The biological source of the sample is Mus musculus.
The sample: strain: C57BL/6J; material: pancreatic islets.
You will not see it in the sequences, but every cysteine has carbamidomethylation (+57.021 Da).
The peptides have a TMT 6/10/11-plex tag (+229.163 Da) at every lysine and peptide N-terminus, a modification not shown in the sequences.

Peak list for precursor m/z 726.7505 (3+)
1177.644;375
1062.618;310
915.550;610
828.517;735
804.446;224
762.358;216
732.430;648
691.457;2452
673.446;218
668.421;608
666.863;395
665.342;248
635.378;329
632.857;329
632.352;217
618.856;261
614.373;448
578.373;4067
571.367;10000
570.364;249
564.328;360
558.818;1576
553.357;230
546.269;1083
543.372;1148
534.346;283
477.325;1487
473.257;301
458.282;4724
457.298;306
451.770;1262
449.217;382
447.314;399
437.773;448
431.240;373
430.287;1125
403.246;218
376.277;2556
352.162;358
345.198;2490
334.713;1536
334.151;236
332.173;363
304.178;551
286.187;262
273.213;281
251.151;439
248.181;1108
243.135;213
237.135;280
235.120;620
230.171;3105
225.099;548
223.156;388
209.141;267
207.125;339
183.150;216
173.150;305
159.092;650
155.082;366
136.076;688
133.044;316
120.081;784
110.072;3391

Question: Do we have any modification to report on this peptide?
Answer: Yes. On the peptide: deamidation on N8.

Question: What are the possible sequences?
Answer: DLIPPHVN[+0.9840]FSHLTTK, confident, 99%

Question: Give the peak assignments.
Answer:
- 376.277: y1
- 477.325: y2
- 578.373: y3
- 691.457: y4
- 828.517: y5
- 915.550: y6
- 1062.618: y7
- 1177.644: y8
- 804.446: y12++
- 345.198: b1
- 458.282: b2
- 571.367: b3
- 668.421: b4
- 451.770: b6++
- 558.818: b8++
- 632.352: b9++
- 673.446: y4-H2O
- 553.357: b3-H2O
- 666.863: b10-H2O++
- 430.287: a2
- 543.372: a3
- 207.125: internal-PH-CO
- 209.141: internal-HV-CO
- 223.156: internal-HL-CO
- 225.099: internal-SH
- 235.120: internal-PH
- 237.135: internal-HV
- 251.151: internal-HL
- 332.173: internal-PPH
- 352.162: internal-HVN[+0.9840]
- 431.240: internal-PPHV
- 449.217: internal-PHVN[+0.9840]
- 546.269: internal-PPHVN[+0.9840]
- 110.072: imm H
- 120.081: imm F
- 230.171: tag ion
- 632.857: b9++ isotope

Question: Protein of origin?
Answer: Sodium-dependent neutral amino acid transporter SLC6A17 (Slc6a17, Q8BJI1), residues 386 to 400.

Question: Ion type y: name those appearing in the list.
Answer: y1, y2, y3, y4, y5, y6, y7, y8 and y12.

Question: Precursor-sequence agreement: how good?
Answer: Compared with the calculated m/z (726.7490), the error amounts to +2.1 ppm.

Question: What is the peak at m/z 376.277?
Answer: m/z 376.277 = y1; the last residue (K), charge 1+.